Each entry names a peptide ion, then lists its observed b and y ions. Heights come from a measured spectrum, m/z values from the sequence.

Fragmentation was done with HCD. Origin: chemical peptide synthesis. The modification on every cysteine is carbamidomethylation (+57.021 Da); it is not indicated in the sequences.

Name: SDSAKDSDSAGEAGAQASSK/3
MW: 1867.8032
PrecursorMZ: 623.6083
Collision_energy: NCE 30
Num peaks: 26
203.066 13 b2
234.145 5 y2
290.098 4 b3
321.177 8 y3
360.188 13 y8²⁺
392.214 12 y4
447.178 5 b9²⁺
453.220 5 y10²⁺
482.696 3 b10²⁺
511.207 11 b11²⁺
520.273 11 y5
575.728 16 b12²⁺
591.310 19 y6
604.257 7 b6
611.247 5 b13²⁺
648.331 100 y7
691.289 5 b7
719.368 57 y8
806.316 8 b8
833.879 6 y18²⁺
848.411 12 y9
893.348 14 b9
905.432 25 y10
964.385 23 b10
1021.407 20 b11
1150.449 7 b12

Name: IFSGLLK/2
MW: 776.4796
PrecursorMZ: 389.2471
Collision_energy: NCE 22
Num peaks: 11
147.113 3 y1
260.197 4 y2
261.160 20 b2
332.705 2 y6²⁺
348.192 1 b3
373.281 1 y3
405.213 1 b4
430.302 4 y4
517.334 100 y5
631.381 1 b6
664.403 83 y6

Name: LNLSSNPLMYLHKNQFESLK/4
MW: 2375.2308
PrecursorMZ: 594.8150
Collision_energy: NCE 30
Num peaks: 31
147.113 9 y1
228.134 70 b2
260.197 5 y2
341.218 7 b3
347.229 10 y3
428.250 3 b4
476.271 4 y4
497.272 8 y8²⁺
513.266 6 y12³⁺
565.801 21 y9²⁺
583.312 51 y14³⁺
621.326 8 y15³⁺
622.343 16 y10²⁺
623.340 9 y5
629.325 24 b6
650.336 4 y16³⁺
679.347 6 y17³⁺
703.875 34 y11²⁺
717.042 6 y18³⁺
726.378 6 b7
751.398 6 y6
769.395 93 y12²⁺
825.937 21 y13²⁺
865.441 16 y7
874.464 100 y14²⁺
931.485 15 y15²⁺
975.001 25 y16²⁺
993.536 11 y8
1018.517 43 y17²⁺
1130.595 10 y9
1243.679 4 y10

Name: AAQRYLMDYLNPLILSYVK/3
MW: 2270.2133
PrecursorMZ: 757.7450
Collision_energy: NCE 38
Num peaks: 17
136.074 60 imm. Y
147.113 14 y1
205.126 6 y3²⁺
246.181 9 y2
427.241 5 b4
496.277 9 y4
609.361 11 y5
703.389 12 b6
722.445 14 y6
834.429 5 b7
835.529 9 y7
932.582 23 y8
949.456 100 b8
1046.625 5 y9
1112.519 37 b9
1225.603 11 b10
1339.646 13 b11

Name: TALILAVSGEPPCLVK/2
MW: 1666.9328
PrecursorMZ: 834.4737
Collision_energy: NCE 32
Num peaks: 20
147.113 5 y1
173.092 14 b2
246.181 2 y2
286.176 45 b3
359.265 2 y3
399.260 20 b4
512.344 7 b5
519.296 2 y4
583.381 8 b6
616.349 8 y5
682.450 3 b7
713.401 100 y6
842.444 5 y7
899.466 22 y8
955.546 1 b10
986.498 44 y9
1085.566 24 y10
1156.603 27 y11
1269.687 17 y12
1382.771 3 y13

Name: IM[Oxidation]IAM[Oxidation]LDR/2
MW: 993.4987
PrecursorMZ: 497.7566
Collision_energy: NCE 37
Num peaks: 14
175.119 92 y1
261.127 100 b2
275.636 1 y4²⁺
290.146 11 y2
311.155 3 y5²⁺
367.697 4 y6²⁺
374.211 9 b3
403.230 21 y3
441.215 3 y7²⁺
445.248 3 b4
550.265 21 y4
621.302 81 y5
734.387 69 y6
881.422 11 y7

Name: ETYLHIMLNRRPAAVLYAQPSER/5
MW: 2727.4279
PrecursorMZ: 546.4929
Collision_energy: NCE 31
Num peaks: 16
175.119 9 y1
231.098 1 b2
244.627 20 y4²⁺
304.162 2 y2
391.194 14 y3
488.246 100 y4
589.323 6 b15³⁺
616.305 3 y5
627.017 14 b16³⁺
681.372 5 b17³⁺
695.718 2 y18³⁺
705.051 3 b18³⁺
741.404 2 y19³⁺
883.480 7 b15²⁺
940.022 19 b16²⁺
1021.554 6 b17²⁺

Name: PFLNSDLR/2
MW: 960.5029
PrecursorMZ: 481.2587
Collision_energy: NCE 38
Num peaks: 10
175.119 32 y1
245.128 38 b2
288.203 100 y2
358.213 4 b3
403.230 4 y3
472.255 3 b4
490.262 7 y4
604.305 32 y5
717.389 65 y6
864.457 52 y7

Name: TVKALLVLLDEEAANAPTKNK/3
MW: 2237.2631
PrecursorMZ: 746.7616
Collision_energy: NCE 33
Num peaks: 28
147.113 44 y1
201.123 71 b2
261.156 38 y2
294.179 12 y5²⁺
400.255 47 b4
457.756 19 y9²⁺
513.340 24 b5
522.278 15 y10²⁺
586.799 14 y11²⁺
587.351 100 y5
626.424 28 b6
644.312 18 y12²⁺
658.388 49 y6
700.854 28 y13²⁺
725.492 55 b7
757.396 33 y14²⁺
772.431 49 y7
806.931 22 y15²⁺
838.576 37 b8
843.468 54 y8
863.473 23 y16²⁺
914.505 48 y9
920.015 19 y17²⁺
955.533 41 y18²⁺
1043.548 29 y10
1287.618 41 y12
1395.809 22 b13
1400.702 26 y13

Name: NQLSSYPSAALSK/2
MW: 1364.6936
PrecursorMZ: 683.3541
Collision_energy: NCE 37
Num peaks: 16
147.113 17 y1
234.145 21 y2
243.109 100 b2
337.198 3 y7²⁺
347.229 19 y3
356.193 28 b3
418.266 19 y4
443.225 2 b4
489.303 12 y5
505.761 3 y10²⁺
576.335 6 y6
673.388 73 y7
836.451 13 y8
923.483 13 y9
1010.515 48 y10
1123.599 12 y11

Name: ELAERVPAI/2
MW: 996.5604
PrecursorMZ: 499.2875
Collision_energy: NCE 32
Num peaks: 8
132.102 47 y1
203.139 9 y2
243.134 14 b2
300.192 24 y3
555.361 10 y5
684.404 26 y6
755.441 100 y7
866.473 18 b8

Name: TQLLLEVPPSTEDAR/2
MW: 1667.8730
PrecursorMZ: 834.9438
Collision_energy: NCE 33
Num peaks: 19
175.119 5 y1
230.114 32 b2
246.156 17 y2
343.198 32 b3
361.183 2 y3
436.709 2 y8²⁺
456.282 11 b4
569.366 3 b5
591.273 1 y5
678.305 2 y6
698.408 5 b6
775.358 5 y7
797.477 1 b7
872.411 100 y8
971.479 22 y9
1100.522 19 y10
1213.606 19 y11
1326.690 7 y12
1439.774 3 y13